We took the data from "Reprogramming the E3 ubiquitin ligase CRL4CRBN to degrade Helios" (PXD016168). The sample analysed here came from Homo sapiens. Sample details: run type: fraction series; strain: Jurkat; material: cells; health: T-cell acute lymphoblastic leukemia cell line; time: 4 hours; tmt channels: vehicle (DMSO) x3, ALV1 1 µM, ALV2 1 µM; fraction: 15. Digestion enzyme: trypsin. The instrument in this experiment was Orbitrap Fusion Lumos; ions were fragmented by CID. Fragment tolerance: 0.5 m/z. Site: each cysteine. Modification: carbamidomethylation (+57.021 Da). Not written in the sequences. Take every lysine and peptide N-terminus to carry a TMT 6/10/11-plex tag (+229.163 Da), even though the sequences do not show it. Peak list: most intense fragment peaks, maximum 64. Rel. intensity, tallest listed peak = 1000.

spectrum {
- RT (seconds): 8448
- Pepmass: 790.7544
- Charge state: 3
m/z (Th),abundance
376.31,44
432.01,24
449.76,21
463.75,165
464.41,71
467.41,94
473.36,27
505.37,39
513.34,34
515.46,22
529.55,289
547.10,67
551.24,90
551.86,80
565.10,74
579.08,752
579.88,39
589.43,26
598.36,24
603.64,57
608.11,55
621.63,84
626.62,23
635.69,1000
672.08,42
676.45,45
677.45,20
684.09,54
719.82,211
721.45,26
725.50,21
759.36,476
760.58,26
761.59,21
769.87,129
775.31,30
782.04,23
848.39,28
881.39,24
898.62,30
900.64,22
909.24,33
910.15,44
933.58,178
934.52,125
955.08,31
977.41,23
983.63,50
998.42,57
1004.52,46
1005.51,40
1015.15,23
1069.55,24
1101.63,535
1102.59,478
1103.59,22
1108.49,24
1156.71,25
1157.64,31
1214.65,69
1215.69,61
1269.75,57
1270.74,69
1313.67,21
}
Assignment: GLM(+15.99)ELHMVLPAPDTDEK, secure
PTMs: oxidation on M3 | Formula: C98[13C]8H174N22[15N]2O32S2 | Mass error: +1.6 ppm | Explained intensity: 61% | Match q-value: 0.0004 | Source protein: Stalled ribosome sensor GCN1 (GCN1, Q92616) | Species: Homo sapiens | Measured neutral mass: 2369.241 Da
Annotation: y1 = 376.31 | b6^2 = 463.75 | y6^2 = 467.41 | y2 = 505.37 | b7^2 = 529.55 | y8^2 = 551.24 | b8^2 = 579.08 | b9^2 = 635.69 | b4 = 676.45 | b4 13C = 677.45 | b10^2 = 684.09 | b11^2 = 719.82 | y4 = 721.45 | y6 = 933.58 | y6 13C = 934.52 | y7 = 1004.52 | y8 = 1101.63 | b8 = 1156.71 | y9 = 1214.65 | y9 13C = 1215.69 | b9 = 1269.75 | y10 = 1313.67